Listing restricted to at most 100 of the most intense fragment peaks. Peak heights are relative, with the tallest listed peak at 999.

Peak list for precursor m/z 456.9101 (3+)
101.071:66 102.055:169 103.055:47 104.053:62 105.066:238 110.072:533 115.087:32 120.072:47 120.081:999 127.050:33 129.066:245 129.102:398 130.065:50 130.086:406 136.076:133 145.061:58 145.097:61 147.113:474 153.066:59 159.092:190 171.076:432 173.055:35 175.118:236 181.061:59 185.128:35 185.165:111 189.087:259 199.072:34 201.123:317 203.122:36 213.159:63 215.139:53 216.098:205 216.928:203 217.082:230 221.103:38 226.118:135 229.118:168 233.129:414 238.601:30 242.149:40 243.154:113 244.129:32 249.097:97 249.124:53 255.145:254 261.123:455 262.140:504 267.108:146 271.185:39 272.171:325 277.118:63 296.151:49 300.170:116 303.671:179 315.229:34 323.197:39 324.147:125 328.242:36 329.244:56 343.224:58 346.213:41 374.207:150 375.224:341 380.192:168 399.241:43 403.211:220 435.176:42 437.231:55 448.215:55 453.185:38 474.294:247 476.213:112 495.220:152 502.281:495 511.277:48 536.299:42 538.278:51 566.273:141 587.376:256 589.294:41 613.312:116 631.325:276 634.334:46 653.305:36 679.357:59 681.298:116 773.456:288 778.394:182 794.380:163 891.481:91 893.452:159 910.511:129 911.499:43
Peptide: TDLEHWLVLDK
Confidence: 99%
Mods: none; Formula: C63H97N15O19; Cleavages seen: 9 of 10; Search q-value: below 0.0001; Source protein: Proline--tRNA ligase (proS, Q8DSJ9); Organism: Streptococcus mutans
Fragment assignments: {"102.06": "imm(E)", "110.07": "imm(H)", "129.10": "y(1)-H2O", "130.09": "y(1)-NH3", "147.11": "y(1)", "159.09": "imm(W)", "189.09": "a(2)", "199.07": "b(2)-H2O", "217.08": "b(2)", "244.13": "y(2)-H2O", "262.14": "y(2)", "375.22": "y(3)", "380.19": "int(LEH)", "399.24": "int(WLV)", "435.18": "int(EHW-H2O)", "437.23": "int(HWL)", "448.22": "b(7)++", "453.19": "int(EHW)", "474.29": "y(4)", "495.22": "int(DLEH)", "511.28": "y(8)-H2O++", "536.30": "int(HWLV)", "566.27": "int(LEHW)", "587.38": "y(5)", "634.33": "y(10)++", "773.46": "y(6)", "910.51": "y(7)"}

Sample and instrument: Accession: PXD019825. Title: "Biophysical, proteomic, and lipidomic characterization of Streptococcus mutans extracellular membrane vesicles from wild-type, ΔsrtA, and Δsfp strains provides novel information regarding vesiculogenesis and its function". Species of origin: Streptococcus mutans serotype C. The sample: material: cytoplasmic membrane; medium: Terleckyj defined medium; genotype: wild type. Protein digestion was performed with trypsin. Instrument | Q Exactive HF.